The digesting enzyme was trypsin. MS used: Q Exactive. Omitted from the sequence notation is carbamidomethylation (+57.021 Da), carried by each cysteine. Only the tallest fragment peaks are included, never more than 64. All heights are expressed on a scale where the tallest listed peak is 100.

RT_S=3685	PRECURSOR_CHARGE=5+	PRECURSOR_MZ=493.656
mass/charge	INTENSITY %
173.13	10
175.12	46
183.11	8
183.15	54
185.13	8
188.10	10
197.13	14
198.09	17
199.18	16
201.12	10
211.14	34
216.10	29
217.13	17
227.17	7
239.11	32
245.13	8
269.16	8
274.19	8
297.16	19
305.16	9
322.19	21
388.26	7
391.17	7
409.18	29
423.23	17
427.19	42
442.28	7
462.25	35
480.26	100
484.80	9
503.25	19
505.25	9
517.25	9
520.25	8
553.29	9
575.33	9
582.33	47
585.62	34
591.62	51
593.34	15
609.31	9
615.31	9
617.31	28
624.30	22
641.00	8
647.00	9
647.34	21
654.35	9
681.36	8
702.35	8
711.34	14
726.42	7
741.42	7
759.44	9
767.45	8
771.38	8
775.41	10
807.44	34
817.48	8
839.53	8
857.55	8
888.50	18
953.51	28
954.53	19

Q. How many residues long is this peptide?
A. Peptide length = 22 residues.

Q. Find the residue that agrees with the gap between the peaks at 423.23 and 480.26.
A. The spacing comes out at 57.03. That corresponds to glycine (G), residue mass 57.02.

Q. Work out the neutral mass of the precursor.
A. 2463.244 Da. Working: subtract the proton mass 1.00728 from the m/z, then multiply by 5.

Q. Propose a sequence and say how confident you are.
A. HTTSVGGWIRPNDHVDVIGTFR
Estimated probability: 0.99

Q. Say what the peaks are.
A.
m/z 175.12: y1
m/z 239.11: b2
m/z 305.16: y2-NH3
m/z 322.19: y2
m/z 409.18: b4-H2O
m/z 423.23: y3
m/z 427.19: b4
m/z 462.25: y4-H2O
m/z 480.26: y4
m/z 520.25: b14+++
m/z 575.33: y5-H2O
m/z 591.62: b16+++
m/z 593.34: y5
m/z 647.00: y17+++
m/z 647.34: y17+++ M+1
m/z 702.35: b13-H2O++
m/z 711.34: b13++
m/z 807.44: y7
m/z 888.50: y8-H2O

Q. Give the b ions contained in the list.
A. b2, b4, b13, b14 and b16.

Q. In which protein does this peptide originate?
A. Flp pilus assembly protein CpaB (MXAN_4652, Q1D3F5), residues 129 to 150.

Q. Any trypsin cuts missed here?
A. Missed cleavages: none.

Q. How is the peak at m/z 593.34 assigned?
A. m/z 593.34 represents y5, namely the last 5 residues (IGTFR), charge 1+.